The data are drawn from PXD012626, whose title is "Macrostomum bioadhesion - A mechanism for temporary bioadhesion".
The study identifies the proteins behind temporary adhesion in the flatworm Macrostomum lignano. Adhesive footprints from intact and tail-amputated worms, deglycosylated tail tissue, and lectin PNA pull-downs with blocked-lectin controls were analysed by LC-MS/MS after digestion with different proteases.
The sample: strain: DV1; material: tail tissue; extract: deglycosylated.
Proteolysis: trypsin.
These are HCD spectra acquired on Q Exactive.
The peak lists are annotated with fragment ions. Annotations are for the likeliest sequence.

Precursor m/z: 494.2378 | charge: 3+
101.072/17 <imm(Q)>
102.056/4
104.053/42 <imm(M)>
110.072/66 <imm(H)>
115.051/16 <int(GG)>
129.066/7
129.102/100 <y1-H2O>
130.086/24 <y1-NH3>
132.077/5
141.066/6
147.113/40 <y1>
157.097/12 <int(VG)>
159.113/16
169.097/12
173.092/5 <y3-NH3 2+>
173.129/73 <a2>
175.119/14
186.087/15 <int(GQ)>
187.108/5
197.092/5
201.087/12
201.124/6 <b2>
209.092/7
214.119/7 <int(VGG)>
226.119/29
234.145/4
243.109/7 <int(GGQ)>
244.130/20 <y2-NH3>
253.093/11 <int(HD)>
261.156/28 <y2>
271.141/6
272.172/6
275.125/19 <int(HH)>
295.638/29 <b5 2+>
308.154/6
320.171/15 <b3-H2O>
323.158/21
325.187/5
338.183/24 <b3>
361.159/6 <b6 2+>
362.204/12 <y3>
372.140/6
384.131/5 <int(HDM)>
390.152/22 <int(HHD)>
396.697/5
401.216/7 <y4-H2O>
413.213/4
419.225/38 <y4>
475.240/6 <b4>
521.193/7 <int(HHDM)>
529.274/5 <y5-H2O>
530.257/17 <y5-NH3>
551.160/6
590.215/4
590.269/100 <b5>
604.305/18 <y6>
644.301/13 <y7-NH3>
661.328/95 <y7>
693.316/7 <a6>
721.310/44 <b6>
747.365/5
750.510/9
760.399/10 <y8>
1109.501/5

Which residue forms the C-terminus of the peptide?
Lysine [K].

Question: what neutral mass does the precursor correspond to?
In daltons, 1479.692, from (m/z − 1.00728) × 3.

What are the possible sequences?
1. SIHHDMVGGQGTNK: high

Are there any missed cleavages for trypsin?
Count: 0.